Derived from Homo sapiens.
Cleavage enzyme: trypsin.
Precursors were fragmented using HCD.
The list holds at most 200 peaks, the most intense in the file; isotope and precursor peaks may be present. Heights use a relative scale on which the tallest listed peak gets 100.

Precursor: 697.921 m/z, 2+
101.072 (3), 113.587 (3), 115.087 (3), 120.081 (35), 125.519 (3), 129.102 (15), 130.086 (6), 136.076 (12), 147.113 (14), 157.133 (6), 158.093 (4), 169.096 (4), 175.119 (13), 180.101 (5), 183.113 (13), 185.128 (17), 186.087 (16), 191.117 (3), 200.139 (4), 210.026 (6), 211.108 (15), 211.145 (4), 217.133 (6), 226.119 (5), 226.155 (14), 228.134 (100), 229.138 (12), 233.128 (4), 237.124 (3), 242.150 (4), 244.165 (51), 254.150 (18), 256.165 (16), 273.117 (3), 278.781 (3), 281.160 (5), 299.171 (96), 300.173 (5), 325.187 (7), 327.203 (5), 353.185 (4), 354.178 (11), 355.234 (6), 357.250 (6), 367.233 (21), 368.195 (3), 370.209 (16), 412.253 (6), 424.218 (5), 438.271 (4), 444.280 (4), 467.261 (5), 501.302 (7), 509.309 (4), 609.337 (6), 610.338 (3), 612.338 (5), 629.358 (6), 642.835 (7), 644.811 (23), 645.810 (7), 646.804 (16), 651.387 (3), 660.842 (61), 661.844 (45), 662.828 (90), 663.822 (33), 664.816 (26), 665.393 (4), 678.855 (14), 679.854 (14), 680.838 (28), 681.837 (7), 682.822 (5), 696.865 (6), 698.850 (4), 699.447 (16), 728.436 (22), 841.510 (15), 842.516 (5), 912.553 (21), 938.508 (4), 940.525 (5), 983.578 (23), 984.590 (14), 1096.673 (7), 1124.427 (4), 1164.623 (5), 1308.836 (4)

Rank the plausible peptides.
LNALAAIVQGSLPK
Probability correct: 99%

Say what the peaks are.
101.072 [imm Q], 129.102 [y1-H2O], 130.086 [y1-NH3], 147.113 [y1], 200.139 [a2], 211.108 [b2-NH3], 226.155 [y2-H2O], 228.134 [b2], 229.138 [b2 13C], 244.165 [y2], 256.165 [int. ALA], 273.117 [int. QGS], 281.160 [b3-H2O], 299.171 [b3], 300.173 [b3 13C], 327.203 [int. ALAA], 355.234 [int. AAIV], 357.250 [y3], 370.209 [int. NALA], 412.253 [b4], 444.280 [y4], 501.302 [y5], 612.338 [y6-NH3], 629.358 [y6], 728.436 [y7], 841.510 [y8], 842.516 [y8 13C], 912.553 [y9], 983.578 [y10], 984.590 [y10 13C], 1096.673 [y11]

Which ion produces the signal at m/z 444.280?
The peak at m/z 444.280 belongs to y4, i.e. the last 4 residues (SLPK), charge 1+.

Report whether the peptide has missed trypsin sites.
No.